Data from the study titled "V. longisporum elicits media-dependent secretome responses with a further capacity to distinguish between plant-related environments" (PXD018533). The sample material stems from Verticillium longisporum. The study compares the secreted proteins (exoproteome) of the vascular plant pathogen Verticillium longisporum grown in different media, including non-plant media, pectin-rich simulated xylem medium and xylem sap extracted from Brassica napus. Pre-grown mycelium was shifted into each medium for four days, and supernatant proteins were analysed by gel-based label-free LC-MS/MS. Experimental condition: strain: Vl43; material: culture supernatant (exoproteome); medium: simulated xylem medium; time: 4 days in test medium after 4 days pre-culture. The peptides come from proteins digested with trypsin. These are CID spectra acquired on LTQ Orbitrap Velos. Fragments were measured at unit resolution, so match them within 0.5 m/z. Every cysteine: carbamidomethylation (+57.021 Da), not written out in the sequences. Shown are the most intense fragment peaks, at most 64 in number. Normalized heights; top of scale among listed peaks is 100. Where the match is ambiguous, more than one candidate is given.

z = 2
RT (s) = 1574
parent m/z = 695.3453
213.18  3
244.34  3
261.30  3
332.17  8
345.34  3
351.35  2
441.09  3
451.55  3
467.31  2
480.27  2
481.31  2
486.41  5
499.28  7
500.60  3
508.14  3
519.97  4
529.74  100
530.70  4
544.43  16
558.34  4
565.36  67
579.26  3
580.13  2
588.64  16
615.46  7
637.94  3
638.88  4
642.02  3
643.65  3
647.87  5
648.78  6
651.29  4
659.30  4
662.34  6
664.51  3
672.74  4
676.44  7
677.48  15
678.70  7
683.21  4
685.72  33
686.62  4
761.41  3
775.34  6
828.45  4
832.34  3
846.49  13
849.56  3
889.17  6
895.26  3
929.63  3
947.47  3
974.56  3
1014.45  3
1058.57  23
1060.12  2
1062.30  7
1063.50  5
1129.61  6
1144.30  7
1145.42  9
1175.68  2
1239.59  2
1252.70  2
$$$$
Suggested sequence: LFAPEGCAPATQK (near certain)
Mods: only the fixed ones
Chemical formula: C61H96N16O19S
Matched intensity: 49%
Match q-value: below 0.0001
Precursor neutral mass: 1388.676 Da
Ion assignments:
261.30	b2
332.17	b3
529.74	y10^2+
544.43	y5
558.34	b5
565.36	y11^2+
828.45	b8-H2O
832.34	y8
846.49	b8
1014.45	b10
1058.57	y10
1129.61	y11